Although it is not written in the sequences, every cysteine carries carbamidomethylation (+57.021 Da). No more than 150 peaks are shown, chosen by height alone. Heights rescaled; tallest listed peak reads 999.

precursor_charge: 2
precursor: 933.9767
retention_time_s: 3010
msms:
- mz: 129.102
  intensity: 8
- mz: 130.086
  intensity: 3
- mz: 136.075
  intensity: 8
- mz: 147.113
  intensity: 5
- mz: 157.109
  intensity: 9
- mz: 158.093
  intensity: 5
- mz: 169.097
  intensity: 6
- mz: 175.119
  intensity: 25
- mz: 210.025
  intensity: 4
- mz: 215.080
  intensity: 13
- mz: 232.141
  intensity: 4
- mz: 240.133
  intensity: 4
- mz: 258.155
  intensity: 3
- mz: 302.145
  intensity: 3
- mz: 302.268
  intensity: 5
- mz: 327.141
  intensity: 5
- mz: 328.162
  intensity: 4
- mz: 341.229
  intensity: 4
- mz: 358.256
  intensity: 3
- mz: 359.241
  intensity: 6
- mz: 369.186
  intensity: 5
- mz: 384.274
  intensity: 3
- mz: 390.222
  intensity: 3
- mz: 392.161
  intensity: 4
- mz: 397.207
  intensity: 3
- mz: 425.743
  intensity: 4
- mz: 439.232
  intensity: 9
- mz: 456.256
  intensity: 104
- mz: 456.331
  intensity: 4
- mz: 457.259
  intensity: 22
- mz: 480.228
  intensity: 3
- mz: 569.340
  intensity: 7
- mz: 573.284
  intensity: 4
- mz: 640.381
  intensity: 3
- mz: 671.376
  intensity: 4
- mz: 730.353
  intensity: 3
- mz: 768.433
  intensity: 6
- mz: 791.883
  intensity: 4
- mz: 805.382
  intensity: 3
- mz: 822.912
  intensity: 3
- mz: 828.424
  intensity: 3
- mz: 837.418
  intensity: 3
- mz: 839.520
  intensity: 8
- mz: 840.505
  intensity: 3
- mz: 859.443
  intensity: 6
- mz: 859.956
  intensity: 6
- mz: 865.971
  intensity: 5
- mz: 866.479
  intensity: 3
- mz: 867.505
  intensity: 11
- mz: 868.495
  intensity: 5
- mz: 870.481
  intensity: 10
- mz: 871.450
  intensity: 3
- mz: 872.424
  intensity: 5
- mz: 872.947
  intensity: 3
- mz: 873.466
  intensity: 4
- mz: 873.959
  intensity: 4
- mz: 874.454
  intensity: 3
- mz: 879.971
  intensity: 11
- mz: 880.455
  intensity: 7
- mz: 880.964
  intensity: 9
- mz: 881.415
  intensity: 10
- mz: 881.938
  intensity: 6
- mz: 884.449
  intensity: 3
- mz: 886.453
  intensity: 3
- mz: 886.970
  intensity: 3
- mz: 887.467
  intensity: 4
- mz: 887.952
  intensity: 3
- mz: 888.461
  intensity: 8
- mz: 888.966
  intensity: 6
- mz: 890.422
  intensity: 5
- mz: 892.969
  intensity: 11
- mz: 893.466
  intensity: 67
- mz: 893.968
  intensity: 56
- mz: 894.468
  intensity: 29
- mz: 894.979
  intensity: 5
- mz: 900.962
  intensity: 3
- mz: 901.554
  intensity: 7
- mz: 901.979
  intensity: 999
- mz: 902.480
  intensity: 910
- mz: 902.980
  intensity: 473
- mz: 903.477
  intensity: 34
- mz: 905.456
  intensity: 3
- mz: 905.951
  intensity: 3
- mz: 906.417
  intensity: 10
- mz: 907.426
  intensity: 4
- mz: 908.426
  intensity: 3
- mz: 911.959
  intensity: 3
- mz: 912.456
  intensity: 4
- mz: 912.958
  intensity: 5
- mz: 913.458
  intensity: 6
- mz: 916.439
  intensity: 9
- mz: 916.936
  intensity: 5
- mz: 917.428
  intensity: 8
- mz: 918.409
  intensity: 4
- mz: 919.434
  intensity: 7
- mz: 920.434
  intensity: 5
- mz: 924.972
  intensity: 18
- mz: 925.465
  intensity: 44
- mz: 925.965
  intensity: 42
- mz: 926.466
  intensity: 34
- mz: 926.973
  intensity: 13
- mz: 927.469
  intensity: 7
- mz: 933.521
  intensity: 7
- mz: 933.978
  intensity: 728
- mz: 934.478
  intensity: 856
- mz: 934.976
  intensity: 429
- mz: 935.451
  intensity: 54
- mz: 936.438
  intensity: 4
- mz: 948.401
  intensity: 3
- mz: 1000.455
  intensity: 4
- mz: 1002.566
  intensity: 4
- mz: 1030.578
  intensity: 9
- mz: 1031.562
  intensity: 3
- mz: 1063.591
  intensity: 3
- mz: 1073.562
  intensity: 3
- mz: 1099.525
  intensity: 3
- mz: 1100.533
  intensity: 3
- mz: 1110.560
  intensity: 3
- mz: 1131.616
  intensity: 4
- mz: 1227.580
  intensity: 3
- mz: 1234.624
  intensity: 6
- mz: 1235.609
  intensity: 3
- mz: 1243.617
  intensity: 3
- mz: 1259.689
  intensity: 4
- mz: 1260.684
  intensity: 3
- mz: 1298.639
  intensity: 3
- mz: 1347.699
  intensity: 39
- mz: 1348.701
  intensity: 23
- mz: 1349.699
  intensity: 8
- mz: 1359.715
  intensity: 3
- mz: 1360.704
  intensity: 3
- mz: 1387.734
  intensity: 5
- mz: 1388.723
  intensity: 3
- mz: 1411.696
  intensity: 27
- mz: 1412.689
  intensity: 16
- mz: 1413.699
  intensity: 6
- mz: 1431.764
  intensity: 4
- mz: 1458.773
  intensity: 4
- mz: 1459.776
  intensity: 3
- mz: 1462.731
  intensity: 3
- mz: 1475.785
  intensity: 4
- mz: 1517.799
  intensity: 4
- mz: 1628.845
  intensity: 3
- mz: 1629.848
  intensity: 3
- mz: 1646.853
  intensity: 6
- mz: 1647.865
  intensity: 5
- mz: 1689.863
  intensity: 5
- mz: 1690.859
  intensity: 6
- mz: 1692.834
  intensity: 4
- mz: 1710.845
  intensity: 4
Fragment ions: y1 +R 175.119 | y4 +ASM[Oxidation] 480.228 | y8 1000.455 | y9 +V 1099.525 | y10 +Q 1227.580 | y11 +A 1298.639 | y12 +I 1411.696 | y15 +IAD 1710.845 | b3 +RIA 341.229 | b4 +D 456.256 | b5 +I 569.340 | b6 +A 640.381 | b7 +Q 768.433 | b8 +V 867.505 | b9 +Y 1030.578 | b10 +T 1131.616 | b11 +Q 1259.689 | b12 +Q 1387.734 | b13 +A 1458.773 | b15 +SM[Oxidation] 1692.834 | y1-18 157.109 | y1-17 158.093 | y2-64 258.155 | y3-17 392.161 | y11-64 1234.624 | y12-64 1347.699 | y13-64 1462.731 | y15-64 1646.853 | b4-17 439.232 | b8-17^2+ 425.743 | b15-64 1628.845 | a9 1002.566 | precursor-64^2+ 901.979 | precursor-18^2+ 924.972 | precursor-17^2+ 925.465 | precursor^2+ 933.978 | Imm-Y 136.075 | b4 iso1 457.259 | precursor-64^2+ iso1 902.480 | precursor-64^2+ iso2 902.980 | precursor-64^2+ iso3 903.477 | precursor-17^2+ iso1 925.965 | precursor-17^2+ iso2 926.466 | precursor-17^2+ iso3 926.973 | precursor^2+ iso1 934.478 | precursor^2+ iso2 934.976 | y9 iso1 1100.533 | b11 iso1 1260.684 | y12-64 iso1 1348.701 | y12-64 iso2 1349.699 | y12 iso1 1412.689 | y12 iso2 1413.699 | b13 iso1 1459.776 | b15-64 iso1 1629.848 | y15-64 iso1 1647.865
Ranked matches:
  RIADIAQVYTQQASM[Oxidation]R | toss-up, 60%
  anything else | toss-up, 40%
Measured neutral mass: 1865.939 Da

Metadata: The sample was taken from Ectocarpus siliculosus. Sample conditions: strain: Ec32; material: histones from isolated nuclei; extract: acid-extracted histones, SDS-PAGE gel band, protease digest. The sample was digested using trypsin. Fragmentation was carried out by HCD, with Q Exactive HF-X as the instrument.